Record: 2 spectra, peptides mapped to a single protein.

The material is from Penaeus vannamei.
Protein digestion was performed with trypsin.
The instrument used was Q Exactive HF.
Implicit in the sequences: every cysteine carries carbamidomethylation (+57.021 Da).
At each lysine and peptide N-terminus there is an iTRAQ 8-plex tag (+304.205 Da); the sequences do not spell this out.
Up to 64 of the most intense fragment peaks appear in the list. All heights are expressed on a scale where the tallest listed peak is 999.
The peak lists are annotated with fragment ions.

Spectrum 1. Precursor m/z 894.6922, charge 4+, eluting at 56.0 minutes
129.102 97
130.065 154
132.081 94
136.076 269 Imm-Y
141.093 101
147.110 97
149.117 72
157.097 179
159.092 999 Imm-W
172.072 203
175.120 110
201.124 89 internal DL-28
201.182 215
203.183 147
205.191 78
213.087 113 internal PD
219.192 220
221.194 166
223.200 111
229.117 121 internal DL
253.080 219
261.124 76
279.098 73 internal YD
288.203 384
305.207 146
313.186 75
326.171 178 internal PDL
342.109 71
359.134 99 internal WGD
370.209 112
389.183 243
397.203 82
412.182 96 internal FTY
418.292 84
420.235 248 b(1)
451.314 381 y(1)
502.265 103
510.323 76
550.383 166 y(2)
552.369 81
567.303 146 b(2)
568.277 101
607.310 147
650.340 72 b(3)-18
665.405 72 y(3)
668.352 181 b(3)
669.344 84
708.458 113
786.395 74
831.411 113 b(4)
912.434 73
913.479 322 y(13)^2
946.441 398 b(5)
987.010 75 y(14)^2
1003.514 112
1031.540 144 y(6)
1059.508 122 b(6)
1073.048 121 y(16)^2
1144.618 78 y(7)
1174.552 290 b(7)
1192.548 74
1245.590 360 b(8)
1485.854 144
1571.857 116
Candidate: DFTYDLDAWGDFPDLVQELHNDDVK - secure

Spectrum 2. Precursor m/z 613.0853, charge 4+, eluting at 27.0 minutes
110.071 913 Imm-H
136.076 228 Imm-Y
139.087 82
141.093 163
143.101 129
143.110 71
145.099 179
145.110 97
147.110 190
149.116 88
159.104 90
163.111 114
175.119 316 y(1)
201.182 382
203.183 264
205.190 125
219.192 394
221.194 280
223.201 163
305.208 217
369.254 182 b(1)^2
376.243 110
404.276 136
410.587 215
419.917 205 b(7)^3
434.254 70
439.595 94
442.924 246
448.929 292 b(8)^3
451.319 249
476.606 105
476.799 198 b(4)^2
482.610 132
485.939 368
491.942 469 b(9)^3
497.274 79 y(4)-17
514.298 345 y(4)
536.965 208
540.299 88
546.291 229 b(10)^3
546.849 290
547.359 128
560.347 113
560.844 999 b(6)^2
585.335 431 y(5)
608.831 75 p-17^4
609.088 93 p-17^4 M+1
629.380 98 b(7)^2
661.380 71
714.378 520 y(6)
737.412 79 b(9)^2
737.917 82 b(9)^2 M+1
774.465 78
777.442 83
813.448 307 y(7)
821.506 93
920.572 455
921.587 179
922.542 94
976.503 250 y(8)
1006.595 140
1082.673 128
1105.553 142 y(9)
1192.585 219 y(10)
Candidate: KASGPAHSEYVEAPLER - secure

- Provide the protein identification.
  Alpha glucosidase (C7M84_014136, A0A423SUA5).

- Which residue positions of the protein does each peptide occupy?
  DFTYDLDAWGDFPDLVQELHNDDVK (325-349), KASGPAHSEYVEAPLER (761-777).

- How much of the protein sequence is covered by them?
  That is 42 of 910 residues, so 5%.